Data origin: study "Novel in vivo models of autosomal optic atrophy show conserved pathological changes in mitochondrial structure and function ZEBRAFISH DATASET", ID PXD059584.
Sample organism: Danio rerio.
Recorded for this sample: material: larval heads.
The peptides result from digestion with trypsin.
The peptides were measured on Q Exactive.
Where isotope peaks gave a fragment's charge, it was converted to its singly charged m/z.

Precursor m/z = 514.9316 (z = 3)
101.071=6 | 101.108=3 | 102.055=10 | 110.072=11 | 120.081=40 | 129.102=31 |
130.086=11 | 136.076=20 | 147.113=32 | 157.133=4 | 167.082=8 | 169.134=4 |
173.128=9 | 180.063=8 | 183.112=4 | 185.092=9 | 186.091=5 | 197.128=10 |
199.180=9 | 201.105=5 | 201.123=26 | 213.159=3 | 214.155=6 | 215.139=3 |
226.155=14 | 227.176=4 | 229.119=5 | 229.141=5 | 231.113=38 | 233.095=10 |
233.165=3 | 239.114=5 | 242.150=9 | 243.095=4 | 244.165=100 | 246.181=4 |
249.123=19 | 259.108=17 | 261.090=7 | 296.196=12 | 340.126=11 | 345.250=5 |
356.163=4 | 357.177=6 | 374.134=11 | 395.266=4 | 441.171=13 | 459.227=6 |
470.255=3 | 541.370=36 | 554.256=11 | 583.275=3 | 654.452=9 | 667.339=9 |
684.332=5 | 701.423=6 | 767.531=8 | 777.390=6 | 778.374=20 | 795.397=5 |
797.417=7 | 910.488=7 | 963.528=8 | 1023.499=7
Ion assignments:
y1+ +K 147.113
y2+ +P 244.165
y5+ +HSD 583.275
y6+ +T 684.332
y7+ +L 797.417
y8+ +L 910.488
y1-H2O+ 129.102
y1-NH3+ 130.086
y2-H2O+ 226.155
b2-H2O+ 259.108
b3-H2O+ 374.134
a1+ 102.055
a2+ 249.123
HSD internal 340.126
DIQ internal 357.177
THSD internal 441.171
Imm-Q 101.071
Imm-K 101.108
Imm-H 110.072
Imm-F 120.081
Potential peptides:
1. EFDIQLLTHSDPK, probability 0.99
Mods: none
Molecular formula: C69H107N17O23
Calculated monoisotopic mass: 1541.7726 Da
Mass error: +0.3 ppm
Matched intensity: 48%
Measured neutral mass: 1541.773 Da